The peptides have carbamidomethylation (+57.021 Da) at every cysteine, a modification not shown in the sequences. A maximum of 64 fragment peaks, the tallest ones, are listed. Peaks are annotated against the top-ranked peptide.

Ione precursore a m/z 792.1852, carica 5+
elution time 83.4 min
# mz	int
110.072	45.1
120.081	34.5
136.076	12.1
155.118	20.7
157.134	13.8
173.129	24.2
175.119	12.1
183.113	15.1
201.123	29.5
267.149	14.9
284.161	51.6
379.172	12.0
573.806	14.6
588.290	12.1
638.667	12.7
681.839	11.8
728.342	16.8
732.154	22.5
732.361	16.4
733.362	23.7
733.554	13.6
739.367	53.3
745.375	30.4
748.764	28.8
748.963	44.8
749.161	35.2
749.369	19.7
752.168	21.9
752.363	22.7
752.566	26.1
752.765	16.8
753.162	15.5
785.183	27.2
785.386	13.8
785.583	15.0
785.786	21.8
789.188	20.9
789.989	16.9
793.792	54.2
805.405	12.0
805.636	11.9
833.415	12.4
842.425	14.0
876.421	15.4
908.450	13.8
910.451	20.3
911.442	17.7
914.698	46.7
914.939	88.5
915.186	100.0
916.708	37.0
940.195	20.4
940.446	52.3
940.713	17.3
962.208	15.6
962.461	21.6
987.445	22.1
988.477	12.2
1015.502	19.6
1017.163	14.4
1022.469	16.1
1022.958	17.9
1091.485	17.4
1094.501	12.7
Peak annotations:
110.07  immonium H
120.08  immonium F
136.08  immonium Y
173.13  a2+
175.12  y1+
183.11  b2-H2O+
201.12  b2+
284.16  b3-H2O+
379.17  PGHS internal
638.67  b18+++
739.37  y6+
752.17  y34^5
752.36  y34^5 M+1
752.57  y34^5 M+2
752.77  y34^5 M+3
1022.47  y18++
Match: LSTPGHSPHSAYTTLLLHAFQATFGAHCDVPGLHCR
Chance of being right: 60%
Neutral mass: 3955.890 Da

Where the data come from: The biological material was derived from Homo sapiens. Recorded for this sample: strain: Jurkat; extract: K-GG peptide immunoprecipitation; method: SILAC triple labelling (light/medium/heavy), basic reversed-phase fractionation; fraction: basic reversed-phase fraction 6. The protease used was trypsin. Fragmentation was carried out by HCD.